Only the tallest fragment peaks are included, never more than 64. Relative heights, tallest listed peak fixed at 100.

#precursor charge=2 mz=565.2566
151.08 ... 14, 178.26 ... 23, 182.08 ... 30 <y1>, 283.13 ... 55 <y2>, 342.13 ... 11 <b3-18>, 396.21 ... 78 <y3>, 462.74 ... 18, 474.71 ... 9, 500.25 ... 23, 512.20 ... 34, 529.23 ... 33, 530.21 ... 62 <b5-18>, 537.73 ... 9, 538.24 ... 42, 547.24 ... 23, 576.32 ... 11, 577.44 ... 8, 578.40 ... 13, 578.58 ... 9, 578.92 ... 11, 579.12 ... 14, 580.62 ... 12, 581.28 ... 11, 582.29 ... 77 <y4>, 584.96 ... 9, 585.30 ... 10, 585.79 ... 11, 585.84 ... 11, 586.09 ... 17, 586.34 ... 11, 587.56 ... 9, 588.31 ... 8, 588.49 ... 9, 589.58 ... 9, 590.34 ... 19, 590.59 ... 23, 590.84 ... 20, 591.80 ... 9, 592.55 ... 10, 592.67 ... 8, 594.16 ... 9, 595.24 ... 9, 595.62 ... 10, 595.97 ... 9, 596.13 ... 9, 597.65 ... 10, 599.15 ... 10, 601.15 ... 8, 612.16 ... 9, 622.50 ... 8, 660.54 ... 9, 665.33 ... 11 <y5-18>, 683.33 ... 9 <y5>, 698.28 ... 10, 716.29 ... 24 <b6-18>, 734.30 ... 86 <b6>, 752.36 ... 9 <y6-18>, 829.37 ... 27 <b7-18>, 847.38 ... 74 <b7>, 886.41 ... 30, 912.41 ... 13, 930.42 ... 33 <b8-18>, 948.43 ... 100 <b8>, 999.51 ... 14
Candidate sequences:
1) ETESTWLTY [99%]
PTMs: none
Theoretical neutral mass: 1128.4975 Da
Precursor mass error: +1.0 ppm
Matched intensity: 50%
Bonds covered: 5 of 8
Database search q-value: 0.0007
Measured neutral mass: 1128.499 Da
Residues whose order the peaks leave open: E1-S4

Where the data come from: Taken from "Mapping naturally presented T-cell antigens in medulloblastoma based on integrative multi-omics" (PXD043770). Sample origin: Homo sapiens. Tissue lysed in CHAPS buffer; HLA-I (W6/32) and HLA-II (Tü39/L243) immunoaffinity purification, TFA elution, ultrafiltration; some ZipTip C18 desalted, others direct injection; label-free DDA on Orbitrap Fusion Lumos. The sample: material: brain tumor tissue; clinical group: medulloblastoma; extract: HLA class I immunoprecipitation (W6/32). Take into account that no protease digestion was applied to these peptides. Mass spectrometer: Orbitrap Fusion Lumos. Fragmentation method: CID.